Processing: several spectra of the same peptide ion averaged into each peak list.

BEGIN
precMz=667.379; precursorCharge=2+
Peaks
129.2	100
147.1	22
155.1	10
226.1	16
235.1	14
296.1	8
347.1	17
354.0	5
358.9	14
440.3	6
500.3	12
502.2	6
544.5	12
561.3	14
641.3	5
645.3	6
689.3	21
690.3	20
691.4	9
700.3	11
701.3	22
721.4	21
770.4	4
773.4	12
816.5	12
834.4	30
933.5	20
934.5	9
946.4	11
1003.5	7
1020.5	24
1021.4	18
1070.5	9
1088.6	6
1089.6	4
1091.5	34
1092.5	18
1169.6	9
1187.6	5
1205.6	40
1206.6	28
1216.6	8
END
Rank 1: KNASVLC(+57.02)LTTVK, near certain, 99%
Elemental formula: C57H104N16O18S
Theoretical neutral mass: 1332.7435 Da
Explained intensity: 72%
Assigned peaks: y1-H2O 129.2, y1 147.1, b2-NH3 226.1, b3-H2O 296.1, y3 347.1, b5 500.3, y5 561.3, y6 721.4, b7 773.4, y7-H2O 816.5, y7 834.4, y8 933.5, y8 M+1 934.5, y9-NH3 1003.5, y9 1020.5, y9 M+1 1021.4, b10-H2O 1070.5, b10 1088.6, b10 M+1 1089.6, y10 1091.5, y10 M+1 1092.5, b11-H2O 1169.6, y11 1205.6, y11 M+1 1206.6

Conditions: Derived from Zea mays. How were the ions fragmented? By HCD. Expect fragment mass errors of up to 0.5 m/z.